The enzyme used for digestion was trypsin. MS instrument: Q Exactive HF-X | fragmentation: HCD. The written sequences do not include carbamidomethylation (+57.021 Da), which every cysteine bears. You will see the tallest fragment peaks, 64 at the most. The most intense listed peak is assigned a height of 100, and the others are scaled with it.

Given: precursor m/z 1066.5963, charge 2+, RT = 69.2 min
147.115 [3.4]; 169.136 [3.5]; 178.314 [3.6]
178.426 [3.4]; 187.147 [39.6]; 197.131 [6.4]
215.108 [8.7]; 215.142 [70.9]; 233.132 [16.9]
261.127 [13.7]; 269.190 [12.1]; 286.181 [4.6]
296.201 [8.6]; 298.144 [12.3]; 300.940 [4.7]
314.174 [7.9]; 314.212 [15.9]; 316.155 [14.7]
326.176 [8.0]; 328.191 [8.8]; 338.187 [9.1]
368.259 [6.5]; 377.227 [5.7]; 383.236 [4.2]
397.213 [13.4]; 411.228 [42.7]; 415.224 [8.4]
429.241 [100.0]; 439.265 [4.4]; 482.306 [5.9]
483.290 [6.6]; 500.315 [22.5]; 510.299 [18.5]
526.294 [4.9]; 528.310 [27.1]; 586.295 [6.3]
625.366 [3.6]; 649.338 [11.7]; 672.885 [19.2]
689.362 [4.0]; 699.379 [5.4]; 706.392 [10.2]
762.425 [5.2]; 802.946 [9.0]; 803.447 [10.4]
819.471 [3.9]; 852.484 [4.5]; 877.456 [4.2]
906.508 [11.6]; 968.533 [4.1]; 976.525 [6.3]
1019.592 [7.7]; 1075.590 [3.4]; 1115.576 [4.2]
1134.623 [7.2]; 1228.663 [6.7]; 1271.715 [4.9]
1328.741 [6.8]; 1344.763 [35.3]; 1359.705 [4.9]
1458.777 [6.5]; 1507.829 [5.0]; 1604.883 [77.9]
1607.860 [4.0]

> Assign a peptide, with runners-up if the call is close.
TLVDVPYPLDISISEIMVK
P(correct): 0.99

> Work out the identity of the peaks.
b4 at 429.24 | y14 at 1604.88 | b2 at 215.14 | b4-H2O at 411.23 | a2 at 187.15 | y12 at 1344.76 | b5 at 528.31 | a5 at 500.32 | y12 2+ at 672.89 | y9 2+ at 510.30 | internal-PY-CO at 233.13 | b3 at 314.21 | internal-DIS at 316.16 | internal-PY at 261.13 | internal-DIS-H2O at 298.14 | y8 at 906.51 | y14 2+ isotope at 803.45 | y6 at 706.39 | y14 2+ at 802.95 | internal-LVD at 328.19 | internal-VD at 215.11 | b3-H2O at 296.20 | internal-PLD at 326.18 | internal-VDV at 314.17 | y9 at 1019.59 | y10 at 1134.62 | b2-H2O at 197.13 | internal-PYPLD at 586.30 | y3 at 377.23 | internal-PYPLDI at 699.38 | y13 at 1507.83 | internal-PLDIS at 526.29 | y15 2+ at 852.48 | internal-PLDI at 439.27 | y6-NH3 at 689.36 | y7 at 819.47 | b6 at 625.37 | y1 at 147.12

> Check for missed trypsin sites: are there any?
It has none.